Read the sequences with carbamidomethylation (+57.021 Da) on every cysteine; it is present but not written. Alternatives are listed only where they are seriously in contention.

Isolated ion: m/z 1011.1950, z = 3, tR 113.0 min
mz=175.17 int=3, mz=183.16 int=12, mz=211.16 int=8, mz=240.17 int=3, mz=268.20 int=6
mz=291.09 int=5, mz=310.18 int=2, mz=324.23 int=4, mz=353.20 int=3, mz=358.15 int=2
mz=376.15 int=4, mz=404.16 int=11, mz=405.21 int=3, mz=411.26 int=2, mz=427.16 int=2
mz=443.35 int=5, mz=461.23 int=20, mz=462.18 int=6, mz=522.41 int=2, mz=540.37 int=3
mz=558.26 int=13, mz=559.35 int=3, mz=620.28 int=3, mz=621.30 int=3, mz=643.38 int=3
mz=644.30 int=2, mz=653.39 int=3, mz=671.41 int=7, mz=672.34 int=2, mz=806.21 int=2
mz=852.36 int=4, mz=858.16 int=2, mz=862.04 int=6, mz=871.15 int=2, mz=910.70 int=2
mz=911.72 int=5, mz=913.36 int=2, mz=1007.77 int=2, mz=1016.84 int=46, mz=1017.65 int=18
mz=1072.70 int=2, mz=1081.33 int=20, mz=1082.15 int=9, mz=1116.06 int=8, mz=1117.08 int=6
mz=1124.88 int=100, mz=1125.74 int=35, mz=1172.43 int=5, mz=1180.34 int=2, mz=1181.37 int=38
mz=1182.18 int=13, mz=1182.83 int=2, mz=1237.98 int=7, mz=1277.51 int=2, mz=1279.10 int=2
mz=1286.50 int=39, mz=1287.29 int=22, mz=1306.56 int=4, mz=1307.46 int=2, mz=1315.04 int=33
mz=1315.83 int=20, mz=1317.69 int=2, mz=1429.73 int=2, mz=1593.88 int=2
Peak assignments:
m/z 175.17: y1 +R
m/z 620.28: y5
m/z 862.04: y14++
m/z 911.72: y15++ +V
m/z 1016.84: y17++ +PL
m/z 1081.33: y18++ +E
m/z 1124.88: y19++ +S
m/z 1181.37: y20++ +L
m/z 1237.98: y21++ +L
m/z 1286.50: y22++ +P
m/z 1315.04: y23++ +G
m/z 291.09: b2 +[+27.9949]-FD
m/z 404.16: b3 +L
m/z 461.23: b4 +G
m/z 558.26: b5 +P
m/z 671.41: b6 +L
m/z 443.35: b4-H2O
m/z 653.39: b6-H2O
m/z 376.15: a3
m/z 643.38: a6
m/z 1116.06: y19-NH3++ or y19-H2O++
m/z 405.21: b3 13C
m/z 462.18: b4 13C
m/z 559.35: b5 13C
m/z 672.34: b6 13C
Rank 1: [+27.9949]-FDLGPLLSEPLVLYNQNLSNRPSFNR
Chance of being right: 40%

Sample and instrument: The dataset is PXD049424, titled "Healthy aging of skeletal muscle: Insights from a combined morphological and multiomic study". The biological source of the sample is Homo sapiens. Sample details: material: skeletal muscle biopsy; clinical group: healthy (no neuromuscular disorder); extract: whole tissue protein lysate, tryptic digest. Proteolysis was carried out with trypsin. Mass spectrometer: Orbitrap Fusion Lumos. Fragmentation method: HCD. Fragment tolerance: 0.5 m/z.